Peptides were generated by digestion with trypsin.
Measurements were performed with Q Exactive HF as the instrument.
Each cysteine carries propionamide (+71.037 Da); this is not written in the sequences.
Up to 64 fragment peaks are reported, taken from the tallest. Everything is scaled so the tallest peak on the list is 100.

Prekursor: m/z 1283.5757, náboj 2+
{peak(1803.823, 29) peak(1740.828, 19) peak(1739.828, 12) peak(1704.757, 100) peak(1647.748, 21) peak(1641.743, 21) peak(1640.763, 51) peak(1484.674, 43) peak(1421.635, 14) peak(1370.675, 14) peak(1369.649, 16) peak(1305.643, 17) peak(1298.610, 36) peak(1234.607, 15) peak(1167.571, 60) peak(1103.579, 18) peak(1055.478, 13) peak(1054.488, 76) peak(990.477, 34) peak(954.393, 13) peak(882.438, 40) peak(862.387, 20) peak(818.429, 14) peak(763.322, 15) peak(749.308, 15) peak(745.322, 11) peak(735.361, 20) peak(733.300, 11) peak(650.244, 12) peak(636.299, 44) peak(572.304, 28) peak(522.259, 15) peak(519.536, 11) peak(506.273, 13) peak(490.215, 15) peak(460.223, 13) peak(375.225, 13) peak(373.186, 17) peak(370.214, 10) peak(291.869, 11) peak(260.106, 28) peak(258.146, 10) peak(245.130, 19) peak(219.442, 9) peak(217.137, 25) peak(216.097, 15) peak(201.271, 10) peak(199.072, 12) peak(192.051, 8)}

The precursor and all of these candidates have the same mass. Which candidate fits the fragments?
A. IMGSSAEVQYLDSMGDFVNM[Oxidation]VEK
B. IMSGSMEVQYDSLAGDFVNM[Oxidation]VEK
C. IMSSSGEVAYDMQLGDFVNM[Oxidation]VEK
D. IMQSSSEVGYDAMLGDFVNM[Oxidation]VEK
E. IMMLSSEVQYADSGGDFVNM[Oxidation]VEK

Answer: D

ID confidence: 99%
Assignments: int(QS) (216.10), a2 (217.14), b2 (245.13), y2-H2O (258.15), int(MQ) (260.11), b3 (373.19), y3 (375.23), b4 (460.22), y4 (522.26), y5-CH4SO (572.30), y5 (636.30), y6 (735.36), b7-H2O (745.32), b7 (763.32), b8 (862.39), y7 (882.44), y9 (1054.49), y10-CH4SO (1103.58), y10 (1167.57), y11-CH4SO (1234.61), y11 (1298.61), y12-CH4SO (1305.64), y12 (1369.65), y13 (1484.67), y15-CH4SO (1640.76), y14 (1647.75), y15 (1704.76), y16-CH4SO (1739.83), y16-CH4SO 13C (1740.83), y16 (1803.82)